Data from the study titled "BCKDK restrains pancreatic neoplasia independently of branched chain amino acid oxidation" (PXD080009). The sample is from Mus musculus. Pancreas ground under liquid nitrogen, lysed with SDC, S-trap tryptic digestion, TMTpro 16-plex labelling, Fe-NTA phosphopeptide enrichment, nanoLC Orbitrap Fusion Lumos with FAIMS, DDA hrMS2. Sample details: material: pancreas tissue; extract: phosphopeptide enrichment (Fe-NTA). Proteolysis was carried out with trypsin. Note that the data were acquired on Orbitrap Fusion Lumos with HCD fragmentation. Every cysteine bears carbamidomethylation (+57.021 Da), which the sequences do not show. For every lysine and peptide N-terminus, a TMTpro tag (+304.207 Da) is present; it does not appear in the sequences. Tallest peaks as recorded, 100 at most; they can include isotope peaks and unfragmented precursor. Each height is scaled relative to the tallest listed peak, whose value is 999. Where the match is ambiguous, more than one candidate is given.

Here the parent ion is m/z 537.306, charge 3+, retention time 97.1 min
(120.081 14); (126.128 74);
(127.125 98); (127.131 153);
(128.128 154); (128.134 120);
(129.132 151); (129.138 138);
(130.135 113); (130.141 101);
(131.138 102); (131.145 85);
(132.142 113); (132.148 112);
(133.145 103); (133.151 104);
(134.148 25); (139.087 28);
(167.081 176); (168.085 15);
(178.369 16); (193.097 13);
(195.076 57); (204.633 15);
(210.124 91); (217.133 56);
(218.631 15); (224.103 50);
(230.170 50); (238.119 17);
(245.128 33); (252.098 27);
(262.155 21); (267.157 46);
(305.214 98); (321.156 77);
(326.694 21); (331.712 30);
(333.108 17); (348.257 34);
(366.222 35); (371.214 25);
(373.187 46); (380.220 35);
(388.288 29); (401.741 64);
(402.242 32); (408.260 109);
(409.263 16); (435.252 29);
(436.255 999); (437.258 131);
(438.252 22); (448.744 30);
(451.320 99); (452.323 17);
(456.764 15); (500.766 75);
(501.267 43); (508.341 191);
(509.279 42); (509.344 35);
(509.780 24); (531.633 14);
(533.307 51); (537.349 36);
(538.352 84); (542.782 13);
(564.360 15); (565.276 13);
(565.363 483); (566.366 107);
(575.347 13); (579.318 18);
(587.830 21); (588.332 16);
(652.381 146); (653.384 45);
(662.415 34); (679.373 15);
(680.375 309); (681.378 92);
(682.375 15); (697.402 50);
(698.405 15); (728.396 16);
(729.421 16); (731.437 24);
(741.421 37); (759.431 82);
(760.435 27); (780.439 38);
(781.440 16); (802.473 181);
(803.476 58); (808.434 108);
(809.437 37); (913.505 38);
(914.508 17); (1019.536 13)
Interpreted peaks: 451.32 is y(1), 508.34 is y(2), 565.36 is y(3), 662.42 is y(4), 331.71 is y(4)^2, 731.44 is y(5), 366.22 is y(5)^2, 802.47 is y(6), 401.74 is y(6)^2, 587.83 is y(9)^2, 436.26 is b(1), 533.31 is b(2), 680.38 is b(3), 808.43 is b(4), 913.51 is y(7)-NH3, 456.76 is y(7)-H2O^2, 579.32 is y(9)-NH3^2, 408.26 is a(1), 652.38 is a(3), 780.44 is a(4), 531.63 is p-NH3^3, 139.09 is internal S[Dehydrated]P-CO, 167.08 is internal S[Dehydrated]P, 217.13 is internal PF-CO, 224.10 is internal S[Dehydrated]PG, 238.12 is internal AS[Dehydrated]P, 245.13 is internal PF, 373.19 is internal PFQ, 120.08 is imm F, 305.21 is tag ion, 126.13 is reporter, 127.13 is reporter, 127.13 is reporter, 128.13 is reporter, 128.13 is reporter, 129.13 is reporter, 129.14 is reporter, 130.14 is reporter, 130.14 is reporter, 131.14 is reporter, 131.15 is reporter, 132.14 is reporter, 132.15 is reporter, 133.15 is reporter, 133.15 is reporter, 134.15 is reporter, 168.09 is internal S[Dehydrated]P M+1, 402.24 is y(6)^2 M+1, 409.26 is a(1) M+1, 437.26 is b(1) M+1, 452.32 is y(1) M+1, 509.34 is y(2) M+1, 566.37 is y(3) M+1, 588.33 is y(9)^2 M+1, 653.38 is a(3) M+1, 681.38 is b(3) M+1, 781.44 is a(4) M+1, 803.48 is y(6) M+1, 809.44 is b(4) M+1, 914.51 is y(7)-NH3 M+1
Sequences that fit: {"MPFQAS[Dehydrated]PGGK": "highly likely, 90%"}
Monoisotopic mass: 1608.8943 Da
Explained intensity: 82%
Backbone bonds with an ion: 9 of 9
Protein: Methyl-CpG-binding protein 2 (Mecp2, Q9Z2D6)
Organism: Mus musculus
Measured neutral mass: 1608.896 Da